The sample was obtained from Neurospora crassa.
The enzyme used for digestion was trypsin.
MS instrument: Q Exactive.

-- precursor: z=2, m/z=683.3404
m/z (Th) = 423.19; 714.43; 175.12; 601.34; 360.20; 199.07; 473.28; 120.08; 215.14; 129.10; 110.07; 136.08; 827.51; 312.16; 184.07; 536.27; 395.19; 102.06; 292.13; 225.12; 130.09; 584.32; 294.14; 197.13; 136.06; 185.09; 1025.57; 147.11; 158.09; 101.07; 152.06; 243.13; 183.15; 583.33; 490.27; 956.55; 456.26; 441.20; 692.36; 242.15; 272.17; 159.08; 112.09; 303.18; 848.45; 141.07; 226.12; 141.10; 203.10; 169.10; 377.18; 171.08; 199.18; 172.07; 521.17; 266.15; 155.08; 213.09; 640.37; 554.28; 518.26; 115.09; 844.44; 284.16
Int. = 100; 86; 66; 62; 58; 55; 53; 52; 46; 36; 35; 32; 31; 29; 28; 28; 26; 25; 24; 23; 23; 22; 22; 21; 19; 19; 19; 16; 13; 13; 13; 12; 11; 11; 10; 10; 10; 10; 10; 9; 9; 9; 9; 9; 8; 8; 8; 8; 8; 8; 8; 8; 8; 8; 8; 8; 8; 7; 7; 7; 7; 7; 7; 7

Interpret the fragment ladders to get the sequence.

Precursor record: m/z 683.3404 | charge 2+ | neutral mass 1364.666 Da.

y ladder from the C-terminus, baseline water + proton = 19.018:
y1 175.12: +156.10 = R
y2 303.18: +128.06 = Q
y3 360.20: +57.02 = G
y4 473.28: +113.08 = L/I
y5 601.34: +128.06 = Q
y6 714.43: +113.09 = L/I
y7 827.51: +113.08 = L/I
y8 956.55: +129.04 = E
From the end of the y ladder to the whole peptide (MH+): 409.12 = an unassigned stretch

These steps get as far as <gap 409.12>ELLQLGQR, leaving the gaps open. I and L are not distinguished.

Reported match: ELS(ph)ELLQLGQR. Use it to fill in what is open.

The gap of 409.12 is ELS(ph), calculated 409.125.
Calculated mass 1364.670 Da; observed 1364.666 Da.

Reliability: near certain
Marked peaks: 175.12 = y1 | 303.18 = y2 | 360.20 = y3 | 473.28 = y4 | 601.34 = y5 | 714.43 = y6 | 827.51 = y7 | 956.55 = y8 | 243.13 = b2 | 158.09 = y1-17 | 456.26 = y4-17 | 584.32 = y5-17 | 1025.57 = y9-98 | 225.12 = b2-18 | 312.16 = b3-98 | 441.20 = b4-98 | 521.17 = b4-18 | 554.28 = b5-98 | 102.06 = a1 | 215.14 = a2 | 242.15 = int(LQ) | 101.07 = immonium Q | 112.09 = immonium R-17